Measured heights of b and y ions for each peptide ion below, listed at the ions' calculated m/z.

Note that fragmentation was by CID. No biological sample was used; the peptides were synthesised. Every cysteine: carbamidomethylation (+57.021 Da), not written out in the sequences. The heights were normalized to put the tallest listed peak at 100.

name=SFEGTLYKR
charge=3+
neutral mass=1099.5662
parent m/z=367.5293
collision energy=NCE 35
Product m/z	intensity	annotation
152.1106	1	y(2)++
175.1190	1	y(1)+
233.6423	1	y(3)++
235.1077	11	b(2)+
290.1843	1	y(4)++
303.2139	1	y(2)+
340.7081	1	y(5)++
369.2189	1	y(6)++
421.1718	1	b(4)+
433.7402	100	y(7)++
466.2773	1	y(3)+
507.2744	5	y(8)++
522.2195	1	b(5)+
579.3613	1	y(4)+
635.3035	1	b(6)+
680.4090	1	y(5)+
737.4304	1	y(6)+
//

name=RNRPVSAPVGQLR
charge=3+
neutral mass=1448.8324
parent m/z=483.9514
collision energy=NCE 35
Product m/z	intensity	annotation
136.0793	1	b(2)++
144.6051	1	y(2)++
175.1190	34	y(1)+
214.1299	12	b(3)++
237.1452	2	y(4)++
262.6562	3	b(4)++
271.1513	13	b(2)+
288.2030	10	y(2)+
312.1904	5	b(5)++
335.2057	35	y(6)++
355.7065	21	b(6)++
370.7243	6	y(7)++
391.2250	35	b(7)++
414.2403	8	y(8)++
427.2524	17	b(3)+
439.7514	18	b(8)++
473.2831	58	y(4)+
489.2856	11	b(9)++
512.3009	6	y(10)++
517.7963	17	b(10)++
524.3052	3	b(4)+
572.3515	31	y(5)+
581.8256	100	b(11)++
590.3515	11	y(11)++
623.3736	4	b(5)+
638.3677	37	b(12)++
647.3729	21	y(12)++
669.4042	83	y(6)+
710.4056	1	b(6)+
740.4413	15	y(7)+
781.4427	5	b(7)+
827.4734	13	y(8)+
878.4955	1	b(8)+
926.5418	1	y(9)+
977.5639	1	b(9)+
1023.5945	13	y(10)+
1034.5853	1	b(10)+
//

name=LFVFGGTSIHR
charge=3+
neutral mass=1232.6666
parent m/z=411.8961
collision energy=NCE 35
Product m/z	intensity	annotation
175.1190	1	y(1)+
213.1346	1	y(3)++
256.6506	1	y(4)++
261.1598	30	b(2)+
312.1779	2	y(2)+
335.6852	1	y(6)++
360.2282	6	b(3)+
364.1959	6	y(7)++
425.2619	1	y(3)+
437.7301	27	y(8)++
487.2643	100	y(9)++
507.2966	1	b(4)+
512.2939	1	y(4)+
530.2847	1	b(10)++
560.7985	17	y(10)++
564.3181	1	b(5)+
613.3416	1	y(5)+
621.3395	1	b(6)+
670.3631	1	y(6)+
722.3872	1	b(7)+
727.3846	2	y(7)+
809.4192	1	b(8)+
874.4530	1	y(8)+
//

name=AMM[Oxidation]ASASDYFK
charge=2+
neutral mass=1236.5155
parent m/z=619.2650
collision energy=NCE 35
Product m/z	intensity	annotation
203.0849	3	b(2)+
294.1812	5	y(2)+
350.1203	16	b(3)+
409.1900	1	y(7)++
421.1574	12	b(4)+
457.2445	6	y(3)+
508.1894	13	b(5)+
518.2262	100	y(9)++
572.2715	9	y(4)+
579.2265	12	b(6)+
583.7465	15	y(10)++
659.3035	30	y(5)+
666.2585	4	b(7)+
730.3406	36	y(6)+
781.2855	4	b(8)+
817.3727	47	y(7)+
888.4098	60	y(8)+
944.3488	5	b(9)+
1035.4452	30	y(9)+
1091.4172	8	b(10)+
1166.4857	1	y(10)+
//

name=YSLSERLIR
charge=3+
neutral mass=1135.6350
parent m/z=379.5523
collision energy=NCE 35
Product m/z	intensity	annotation
144.6051	1	y(2)++
175.1190	15	y(1)+
201.1472	3	y(3)++
251.1026	100	b(2)+
279.1977	20	y(4)++
288.2030	14	y(2)+
343.7190	15	y(5)++
364.1867	3	b(3)+
401.2871	12	y(3)+
425.2269	2	b(7)++
451.2187	3	b(4)+
481.7689	2	b(8)++
557.3882	3	y(4)+
580.2613	1	b(5)+
686.4308	1	y(5)+
736.3624	1	b(6)+
773.4628	1	y(6)+
849.4465	1	b(7)+
//

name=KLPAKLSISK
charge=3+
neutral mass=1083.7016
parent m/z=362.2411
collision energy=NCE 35
Product m/z	intensity	annotation
147.1128	1	y(1)+
170.1232	1	b(3)++
174.1181	1	y(3)++
205.6417	1	b(4)++
217.6341	1	y(4)++
234.1448	1	y(2)+
242.1863	3	b(2)+
269.6892	1	b(5)++
274.1761	10	y(5)++
326.2312	3	b(6)++
338.2236	1	y(6)++
339.2391	1	b(3)+
347.2289	3	y(3)+
369.7473	1	b(7)++
373.7422	1	y(7)++
410.2762	3	b(4)+
422.2686	100	y(8)++
426.2893	1	b(8)++
434.2609	12	y(4)+
469.8053	4	b(9)++
478.8106	28	y(9)++
538.3712	4	b(5)+
547.3450	6	y(5)+
651.4552	1	b(6)+
675.4399	2	y(6)+
738.4872	1	b(7)+
746.4771	1	y(7)+
843.5298	1	y(8)+
//

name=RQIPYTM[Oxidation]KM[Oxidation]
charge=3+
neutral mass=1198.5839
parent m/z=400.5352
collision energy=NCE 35
Product m/z	intensity	annotation
143.0871	1	b(2)++
166.0532	13	y(1)+
199.6292	5	b(3)++
221.0954	2	y(3)++
248.1555	63	b(4)++
271.6193	27	y(4)++
285.1670	38	b(2)+
294.1482	7	y(2)+
329.6872	29	b(5)++
353.1509	4	y(5)++
380.2110	59	b(6)++
398.2510	48	b(3)+
401.6773	1	y(6)++
441.1836	29	y(3)+
453.7287	4	b(7)++
458.2194	8	y(7)++
495.3038	12	b(4)+
517.7762	19	b(8)++
522.2487	2	y(8)++
542.2313	100	y(4)+
658.3671	20	b(5)+
705.2946	17	y(5)+
759.4148	1	b(6)+
802.3474	8	y(6)+
906.4502	1	b(7)+
//

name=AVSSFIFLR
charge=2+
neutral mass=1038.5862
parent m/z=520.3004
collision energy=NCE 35
Product m/z	intensity	annotation
171.1128	17	b(2)+
175.1190	5	y(1)+
258.1448	5	b(3)+
288.2030	10	y(2)+
345.1768	2	b(4)+
348.2156	1	y(5)++
391.7316	1	y(6)++
435.2476	44	y(7)++
435.2714	44	y(3)+
484.7818	2	y(8)++
492.2453	18	b(5)+
548.3555	40	y(4)+
605.3293	16	b(6)+
695.4239	18	y(5)+
752.3978	5	b(7)+
782.4559	13	y(6)+
865.4818	5	b(8)+
869.4880	100	y(7)+
//

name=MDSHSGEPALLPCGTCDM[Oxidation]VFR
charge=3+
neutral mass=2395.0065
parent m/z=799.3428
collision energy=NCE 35
Product m/z	intensity	annotation
236.0865	1	b(4)++
279.6025	1	b(5)++
284.6492	1	y(4)++
308.1132	1	b(6)++
322.1874	1	y(2)+
342.1627	1	y(5)++
421.1609	1	b(8)++
421.2558	1	y(3)+
422.1780	1	y(6)++
456.6794	1	b(9)++
471.1656	1	b(4)+
472.7019	3	y(7)++
501.2126	1	y(8)++
513.2215	13	b(10)++
558.1977	3	b(5)+
568.2912	2	y(4)+
569.7635	32	b(11)++
581.2279	1	y(9)++
615.2191	3	b(6)+
618.2899	3	b(12)++
629.7543	100	y(10)++
683.3181	5	y(5)+
686.2963	19	y(11)++
698.3052	6	b(13)++
742.8384	3	y(12)++
744.2617	6	b(7)+
777.3398	11	b(15)++
778.3569	12	y(13)++
826.8833	3	y(14)++
841.3145	3	b(8)+
843.3488	3	y(6)+
857.3551	4	b(16)++
891.4046	1	y(15)++
912.3516	4	b(9)+
919.9153	4	y(16)++
944.3964	5	y(7)+
963.4313	3	y(17)++
988.3863	4	b(18)++
1001.4179	10	y(8)+
1025.4357	16	b(10)+
1031.9608	1	y(18)++
1037.9205	5	b(19)++
1075.4768	3	y(19)++
1111.4547	4	b(20)++
1132.9902	2	y(20)++
1138.5198	44	b(11)+
1161.4486	2	y(9)+
1235.5725	1	b(12)+
1258.5013	34	y(10)+
1371.5854	2	y(11)+
1395.6031	1	b(13)+
1484.6694	1	y(12)+
//

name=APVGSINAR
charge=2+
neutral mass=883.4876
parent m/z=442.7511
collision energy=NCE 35
Product m/z	intensity	annotation
169.0972	22	b(2)+
175.1190	1	y(1)+
237.1452	1	y(4)++
246.1561	2	y(2)+
268.1656	14	b(3)+
280.6612	1	y(5)++
309.1719	1	y(6)++
325.1870	7	b(4)+
358.7061	12	y(7)++
360.1990	9	y(3)+
407.2325	100	y(8)++
412.2191	4	b(5)+
473.2831	11	y(4)+
525.3031	3	b(6)+
560.3151	18	y(5)+
617.3365	83	y(6)+
639.3461	1	b(7)+
710.3832	1	b(8)+
716.4050	47	y(7)+
813.4577	1	y(8)+
//

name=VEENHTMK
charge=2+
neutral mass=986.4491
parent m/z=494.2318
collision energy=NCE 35
Product m/z	intensity	annotation
147.1128	2	y(1)+
229.1183	36	b(2)+
278.1533	4	y(2)+
305.1350	1	b(5)++
358.1609	8	b(3)+
379.2010	13	y(3)+
380.1763	15	y(6)++
421.1791	6	b(7)++
444.6976	28	y(7)++
472.2038	27	b(4)+
516.2599	9	y(4)+
609.2627	9	b(5)+
630.3028	24	y(5)+
710.3104	9	b(6)+
759.3454	100	y(6)+
841.3509	11	b(7)+
888.3880	13	y(7)+
//

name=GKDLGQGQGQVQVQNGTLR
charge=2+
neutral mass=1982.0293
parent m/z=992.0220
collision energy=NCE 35
Product m/z	intensity	annotation
301.1506	1	b(3)+
414.2347	9	b(4)+
421.2118	3	b(9)++
446.2722	8	y(4)+
471.2562	4	b(5)+
485.2411	4	b(10)++
560.3151	26	y(5)+
571.8174	1	y(10)++
598.8046	4	b(12)++
599.3148	16	b(6)+
600.3282	3	y(11)++
648.3387	4	b(13)++
656.3362	7	b(7)+
664.3575	2	y(12)++
688.3737	43	y(6)+
692.8682	4	y(13)++
712.3680	9	b(14)++
756.8975	13	y(14)++
769.3895	2	b(15)++
784.3948	25	b(8)+
785.4083	17	y(15)++
787.4421	35	y(7)+
797.9003	4	b(16)++
841.4163	44	b(9)+
841.9503	44	y(16)++
899.4637	10	y(17)++
915.5007	57	y(8)+
963.5112	24	y(18)++
969.4749	100	b(10)+
1014.5691	34	y(9)+
1068.5432	17	b(11)+
1142.6277	5	y(10)+
1196.6018	16	b(12)+
1199.6492	58	y(11)+
1295.6703	25	b(13)+
1327.7076	11	y(12)+
1384.7291	58	y(13)+
1423.7288	10	b(14)+
1512.7877	10	y(14)+
1537.7717	7	b(15)+
1569.8092	23	y(15)+
1594.7932	6	b(16)+
1682.8933	2	y(16)+
1695.8409	2	b(17)+
1808.9249	12	b(18)+
//

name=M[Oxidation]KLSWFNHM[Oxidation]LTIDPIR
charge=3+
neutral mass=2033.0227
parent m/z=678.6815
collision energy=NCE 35
Product m/z	intensity	annotation
193.1315	1	y(3)++
195.1145	1	b(3)++
276.1376	6	b(2)+
288.2030	1	y(2)+
307.1870	2	y(5)++
385.2558	69	y(3)+
389.2217	9	b(3)+
405.2044	1	b(6)++
414.2529	1	y(7)++
462.2258	2	b(7)++
476.2537	5	b(4)+
487.7706	2	y(8)++
500.2827	10	y(4)+
530.7553	5	b(8)++
556.3000	10	y(9)++
604.2730	18	b(9)++
613.3215	21	y(10)++
613.3668	21	y(5)+
660.8150	34	b(10)++
662.3331	8	b(5)+
711.3389	8	b(11)++
714.4145	16	y(6)+
767.8809	6	b(12)++
779.8954	10	y(12)++
809.4014	6	b(6)+
823.4114	39	y(13)++
825.3943	100	b(13)++
827.4985	24	y(7)+
873.9207	1	b(14)++
879.9534	50	y(14)++
923.4444	6	b(7)+
930.4628	5	b(15)++
944.0009	3	y(15)++
974.5339	11	y(8)+
1060.5033	3	b(8)+
1111.5929	2	y(9)+
1207.5387	1	b(9)+
1225.6357	1	y(10)+
1372.7042	1	y(11)+
1645.8156	1	y(13)+
//

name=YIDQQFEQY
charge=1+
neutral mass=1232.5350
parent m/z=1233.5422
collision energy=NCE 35
Product m/z	intensity	annotation
392.1816	2	b(3)+
439.1823	2	y(3)+
520.2402	5	b(4)+
586.2507	4	y(4)+
648.2988	32	b(5)+
714.3093	8	y(5)+
795.3672	25	b(6)+
842.3679	5	y(6)+
924.4098	41	b(7)+
957.3948	8	y(7)+
1052.4684	100	b(8)+
1070.4789	3	y(8)+
//